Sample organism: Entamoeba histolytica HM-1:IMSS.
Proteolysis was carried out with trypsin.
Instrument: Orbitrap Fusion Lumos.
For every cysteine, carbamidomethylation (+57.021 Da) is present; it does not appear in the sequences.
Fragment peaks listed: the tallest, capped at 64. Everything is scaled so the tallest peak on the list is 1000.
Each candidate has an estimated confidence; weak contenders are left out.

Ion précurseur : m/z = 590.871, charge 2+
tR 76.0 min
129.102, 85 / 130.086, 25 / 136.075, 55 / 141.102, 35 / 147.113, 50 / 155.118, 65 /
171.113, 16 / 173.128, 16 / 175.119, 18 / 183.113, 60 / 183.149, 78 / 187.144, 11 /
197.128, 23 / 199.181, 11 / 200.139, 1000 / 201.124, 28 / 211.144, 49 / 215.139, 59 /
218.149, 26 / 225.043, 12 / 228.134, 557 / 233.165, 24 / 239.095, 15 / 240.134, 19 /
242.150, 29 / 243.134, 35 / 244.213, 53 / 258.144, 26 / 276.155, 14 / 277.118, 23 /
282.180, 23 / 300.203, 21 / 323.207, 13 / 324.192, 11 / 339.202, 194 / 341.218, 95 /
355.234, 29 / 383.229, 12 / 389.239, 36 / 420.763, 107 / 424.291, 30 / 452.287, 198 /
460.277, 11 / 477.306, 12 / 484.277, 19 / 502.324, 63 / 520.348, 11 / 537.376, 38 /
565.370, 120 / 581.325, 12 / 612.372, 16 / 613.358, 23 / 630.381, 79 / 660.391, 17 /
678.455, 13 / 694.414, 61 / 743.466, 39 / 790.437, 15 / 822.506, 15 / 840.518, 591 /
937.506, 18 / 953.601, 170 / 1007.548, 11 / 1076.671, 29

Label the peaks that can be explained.
y1 at 147.113 | y2 at 276.155 | y3 at 389.239 | y4 at 502.324 | y5 at 630.381 | y6 at 743.466 | y7 at 840.518 | y7++ at 420.763 | y8 at 953.601 | y8++ at 477.306 | b2 at 228.134 | b3 at 341.218 | y1-H2O at 129.102 | y1-NH3 at 130.086 | y2-H2O at 258.144 | y5-H2O at 612.372 | y5-NH3 at 613.358 | y7-H2O at 822.506 | b3-H2O at 323.207 | b3-NH3 at 324.192 | a2 at 200.139 | internal IP-CO at 183.149 | internal IP at 211.144 | internal LE-CO at 215.139 | internal IQ at 242.150 | internal LE at 243.134 | internal PIQ at 339.202 | internal IQL at 355.234 | internal IPIQ at 452.287 | internal QLLE at 484.277 | internal PIQLL at 565.370 | internal PIQLLE at 694.414

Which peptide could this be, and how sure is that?
NIIPIQLLEK (confidence 99%)

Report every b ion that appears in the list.
b2 and b3.